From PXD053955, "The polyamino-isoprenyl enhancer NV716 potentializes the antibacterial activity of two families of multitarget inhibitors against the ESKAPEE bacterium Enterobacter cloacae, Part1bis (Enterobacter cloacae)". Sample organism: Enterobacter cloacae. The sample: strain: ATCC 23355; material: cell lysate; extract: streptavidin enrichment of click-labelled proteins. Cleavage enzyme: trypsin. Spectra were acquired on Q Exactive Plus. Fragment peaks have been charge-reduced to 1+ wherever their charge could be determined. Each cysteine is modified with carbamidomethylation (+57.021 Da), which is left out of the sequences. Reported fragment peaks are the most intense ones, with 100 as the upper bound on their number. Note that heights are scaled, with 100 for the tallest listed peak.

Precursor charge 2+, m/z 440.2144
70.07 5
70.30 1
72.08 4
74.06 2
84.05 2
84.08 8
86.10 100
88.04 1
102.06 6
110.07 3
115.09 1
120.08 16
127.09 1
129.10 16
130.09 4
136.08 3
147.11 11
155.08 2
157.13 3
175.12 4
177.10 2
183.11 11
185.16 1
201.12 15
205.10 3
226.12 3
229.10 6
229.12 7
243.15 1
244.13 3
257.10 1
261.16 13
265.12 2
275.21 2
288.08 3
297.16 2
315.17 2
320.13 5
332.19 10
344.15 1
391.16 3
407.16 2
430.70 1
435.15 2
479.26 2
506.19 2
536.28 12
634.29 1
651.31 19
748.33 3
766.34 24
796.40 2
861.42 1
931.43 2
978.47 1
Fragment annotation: 147.11 = y1, 261.16 = y2, 332.19 = y3, 479.26 = y4, 536.28 = y5, 651.31 = y6, 766.34 = y7, 229.12 = b2, 344.15 = b3, 129.10 = y1-H2O, 130.09 = y1-NH3, 243.15 = y2-H2O, 244.13 = y2-NH3, 315.17 = y3-NH3, 634.29 = y6-NH3, 748.33 = y7-H2O, 201.12 = a2, 177.10 = GF-CO internal, 205.10 = GF internal, 288.08 = DN(deam)G internal, 320.13 = N(deam)GF internal, 391.16 = N(deam)GFA internal, 435.15 = DN(deam)GF internal, 84.08 = immonium K-NH3, 86.10 = immonium L/I, 88.04 = immonium D, 120.08 = immonium F
Leading candidate: LDN(deam)GFANK (confidence 99%)
PTMs: deamidation on N3
Chemical formula: C38H58N10O14
Calculated mass: 878.4134 Da
Mass error: +1.0 ppm
Intensity explained: 79%
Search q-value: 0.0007
Protein match: Porin OmpF (ompF, A0A7H8UKZ6)
Taxon: Enterobacter cloacae
Residues whose order the peaks leave open: none